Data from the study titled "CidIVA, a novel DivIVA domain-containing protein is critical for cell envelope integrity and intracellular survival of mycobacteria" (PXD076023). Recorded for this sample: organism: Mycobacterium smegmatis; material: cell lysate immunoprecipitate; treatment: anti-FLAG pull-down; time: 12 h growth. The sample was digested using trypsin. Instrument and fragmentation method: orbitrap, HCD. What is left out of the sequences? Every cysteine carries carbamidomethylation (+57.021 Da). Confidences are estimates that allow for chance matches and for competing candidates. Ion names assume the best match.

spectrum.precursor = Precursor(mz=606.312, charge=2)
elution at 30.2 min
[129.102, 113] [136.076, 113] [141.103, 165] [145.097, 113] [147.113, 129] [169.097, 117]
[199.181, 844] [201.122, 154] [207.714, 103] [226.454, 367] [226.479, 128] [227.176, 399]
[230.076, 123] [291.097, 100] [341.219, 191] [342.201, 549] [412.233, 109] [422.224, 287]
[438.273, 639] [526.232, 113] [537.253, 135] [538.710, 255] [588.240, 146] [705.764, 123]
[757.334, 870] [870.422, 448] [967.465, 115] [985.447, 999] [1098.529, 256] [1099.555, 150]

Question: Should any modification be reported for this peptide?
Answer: None.

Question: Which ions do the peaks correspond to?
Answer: 147.113: y1+ +K, 422.224: y4+ +SST, 537.253: y5+ +D, 757.334: y7+ +GY, 870.422: y8+ +I, 985.447: y9+ +D, 1098.529: y10+ +L, 227.176: b2+ +IL, 342.201: b3+ +D, 129.102: y1-H2O+, 199.181: a2+, 136.076: imm Y

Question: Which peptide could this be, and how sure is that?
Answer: ILDIGYDSSTK, probability 0.99

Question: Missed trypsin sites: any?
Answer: No missed sites.

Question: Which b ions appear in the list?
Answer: b2 and b3.